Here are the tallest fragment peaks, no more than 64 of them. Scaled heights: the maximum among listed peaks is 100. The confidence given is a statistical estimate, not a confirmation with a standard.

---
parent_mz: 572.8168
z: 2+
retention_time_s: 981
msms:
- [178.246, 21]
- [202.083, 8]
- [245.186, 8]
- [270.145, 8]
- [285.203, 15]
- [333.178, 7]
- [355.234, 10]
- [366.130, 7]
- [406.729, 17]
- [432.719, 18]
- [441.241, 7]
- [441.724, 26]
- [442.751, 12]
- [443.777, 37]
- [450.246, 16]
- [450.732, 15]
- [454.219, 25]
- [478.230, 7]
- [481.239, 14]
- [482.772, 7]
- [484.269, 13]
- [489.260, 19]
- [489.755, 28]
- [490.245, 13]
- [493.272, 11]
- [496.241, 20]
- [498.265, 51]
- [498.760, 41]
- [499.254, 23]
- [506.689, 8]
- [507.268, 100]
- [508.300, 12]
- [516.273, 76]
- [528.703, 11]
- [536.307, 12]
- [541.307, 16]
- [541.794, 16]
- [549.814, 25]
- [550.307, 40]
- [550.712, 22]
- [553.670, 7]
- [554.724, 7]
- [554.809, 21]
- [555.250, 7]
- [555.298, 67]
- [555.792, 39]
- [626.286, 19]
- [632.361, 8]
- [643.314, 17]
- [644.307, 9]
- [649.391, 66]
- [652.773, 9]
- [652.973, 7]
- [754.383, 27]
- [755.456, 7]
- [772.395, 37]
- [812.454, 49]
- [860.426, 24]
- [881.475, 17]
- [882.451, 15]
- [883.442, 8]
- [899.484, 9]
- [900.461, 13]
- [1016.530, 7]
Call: KRHNIYSNI (confidence 99%)
PTMs: none | Formula: C50H81N17O14 | Calculated mass: 1143.6149 Da | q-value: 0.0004 | Organism: Homo sapiens
Peaks accounted for: 285.203 = b2, 333.178 = y3, 406.729 = b6^2, 441.241 = b7-18^2, 450.246 = b7^2, 478.230 = y4-18, 496.241 = y4, 498.265 = b8-18^2, 498.760 = b8-17^2, 507.268 = b8^2, 536.307 = b4, 632.361 = b5-17, 649.391 = b5, 812.454 = b6, 860.426 = y7, 881.475 = b7-18, 882.451 = b7-17, 899.484 = b7, 1016.530 = y8

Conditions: The analysed material came from Homo sapiens. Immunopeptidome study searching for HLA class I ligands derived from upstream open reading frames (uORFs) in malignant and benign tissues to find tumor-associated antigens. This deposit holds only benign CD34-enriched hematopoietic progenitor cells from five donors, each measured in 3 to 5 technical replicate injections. HLA class I immunoaffinity purification with pan-HLA antibody W6/32 from CD34-enriched progenitor cells; peptides separated on 25 cm PepMap nano-LC column, 90 min gradient, Orbitrap Fusion Lumos, data-dependent top-speed CID, m/z 400–650. Recorded for this sample: material: CD34-enriched hematopoietic progenitor cells from mobilized blood; clinical group: benign (no hematological malignancy); extract: HLA class I peptides (W6/32 immunoaffinity); method: nano-LC-MS/MS, Orbitrap Fusion Lumos, CID, positive. Enzyme field: none; sample not digested. Dissociation method: CID.